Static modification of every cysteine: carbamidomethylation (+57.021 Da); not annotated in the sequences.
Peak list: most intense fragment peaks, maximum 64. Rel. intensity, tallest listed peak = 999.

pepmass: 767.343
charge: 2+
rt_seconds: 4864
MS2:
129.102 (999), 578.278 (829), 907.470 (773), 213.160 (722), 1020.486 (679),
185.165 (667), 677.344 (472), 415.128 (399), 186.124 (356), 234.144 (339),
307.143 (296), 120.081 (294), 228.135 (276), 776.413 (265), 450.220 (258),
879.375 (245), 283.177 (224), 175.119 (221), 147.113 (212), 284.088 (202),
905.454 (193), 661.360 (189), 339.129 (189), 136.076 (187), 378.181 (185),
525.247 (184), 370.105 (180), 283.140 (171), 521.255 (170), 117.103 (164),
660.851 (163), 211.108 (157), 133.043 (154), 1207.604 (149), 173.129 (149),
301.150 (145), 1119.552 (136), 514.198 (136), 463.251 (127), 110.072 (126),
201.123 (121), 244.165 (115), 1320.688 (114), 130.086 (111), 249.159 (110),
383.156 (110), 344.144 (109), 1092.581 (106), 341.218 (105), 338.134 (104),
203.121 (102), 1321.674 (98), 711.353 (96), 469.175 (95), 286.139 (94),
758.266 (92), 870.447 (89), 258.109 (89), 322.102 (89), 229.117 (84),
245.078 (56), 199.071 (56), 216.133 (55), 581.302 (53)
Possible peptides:
1. N(-nh3)GEMVDEVVGASESK	likely
Peak assignments: y1 = 147.113, y2 = 234.144, y4 = 450.220, y5 = 521.255, y6 = 578.278, y7 = 677.344, y8 = 776.413, y9 = 905.454, y10 = 1020.486, y11 = 1119.552, b3 = 284.088, b4 = 415.128, b5 = 514.198, b7 = 758.266, y1-H2O = 129.102, y1-NH3 = 130.086, y2-H2O = 216.133, internal VGA = 228.135, internal VDE = 344.144

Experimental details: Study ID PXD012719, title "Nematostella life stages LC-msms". Sample source (organism): Nematostella vectensis. The study compares proteomes, especially toxin abundances, across life stages of the sea anemone Nematostella vectensis. Unfertilized eggs (4 replicates) were re-run separately from other stages to avoid carry-over of abundant adult toxins, and one adult female sample was re-run for comparability with the earlier dataset. Digestion of the proteins employed trypsin. Fragmentation was carried out by HCD, with Q Exactive as the instrument.